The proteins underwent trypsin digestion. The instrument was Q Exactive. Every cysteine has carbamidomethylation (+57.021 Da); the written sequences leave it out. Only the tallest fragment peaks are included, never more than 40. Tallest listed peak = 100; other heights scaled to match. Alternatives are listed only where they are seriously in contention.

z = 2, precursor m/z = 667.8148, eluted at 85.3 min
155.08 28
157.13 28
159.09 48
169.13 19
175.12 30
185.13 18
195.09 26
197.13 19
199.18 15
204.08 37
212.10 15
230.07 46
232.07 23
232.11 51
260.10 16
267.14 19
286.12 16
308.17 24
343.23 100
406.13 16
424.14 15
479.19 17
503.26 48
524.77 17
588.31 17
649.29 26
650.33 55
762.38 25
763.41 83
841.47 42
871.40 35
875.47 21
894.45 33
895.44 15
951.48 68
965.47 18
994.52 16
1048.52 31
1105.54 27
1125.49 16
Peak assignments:
155.08 int GP
169.13 int PV-CO
197.13 int PV
212.10 int GPG
230.07 b2
286.12 int PGM
343.23 y3
424.14 b5-NH3
503.26 y4
524.77 y9++
650.33 y5
763.41 y6
894.45 y7
951.48 y8
1048.52 y9
1105.54 y10
Rank 1: DNGPGMLFCPVK
Match probability: 99%
Theoretical neutral mass: 1333.6159 Da
Error: -0.6 ppm
Share of listed intensity explained: 51%
Residues the ladder does not order: D1-N2, P10-K12